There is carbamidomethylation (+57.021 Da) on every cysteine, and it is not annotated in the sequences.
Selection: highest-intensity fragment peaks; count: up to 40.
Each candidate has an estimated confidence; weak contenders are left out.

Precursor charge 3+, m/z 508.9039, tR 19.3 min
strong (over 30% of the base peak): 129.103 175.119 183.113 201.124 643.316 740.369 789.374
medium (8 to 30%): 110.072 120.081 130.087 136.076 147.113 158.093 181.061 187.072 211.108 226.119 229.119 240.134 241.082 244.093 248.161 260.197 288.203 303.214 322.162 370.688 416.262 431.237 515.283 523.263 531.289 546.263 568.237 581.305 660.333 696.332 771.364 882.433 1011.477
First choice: NGGGEVESVDYDRK
Conf.: very likely, 90%
Elemental formula: C62H97N19O26
Calculated mass: 1523.6852 Da
Precursor error: +3.0 ppm
Intensity explained: 29%
Backbone bonds with an ion: 6 of 13
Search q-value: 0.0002
Species: Mus musculus
Neutral mass: 1523.690 Da
Fragment ions: 129.10 is y_1-H2O | 130.09 is y_1-NH3 | 136.08 is immonium Y | 147.11 is y_1 | 303.21 is y_2 | 581.31 is y_4 | 696.33 is y_5 | 882.43 is y_7 | 1011.48 is y_8

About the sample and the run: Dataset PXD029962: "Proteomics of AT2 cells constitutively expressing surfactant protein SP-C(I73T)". Sample from Mus musculus. Experimental condition: strain: C57BL/6J; material: isolated lung alveolar type 2 cells; genotype: wild type (WT/CreERT). Digestion of the proteins employed trypsin. Peptides were fragmented with HCD and the spectra were recorded on Q Exactive HF.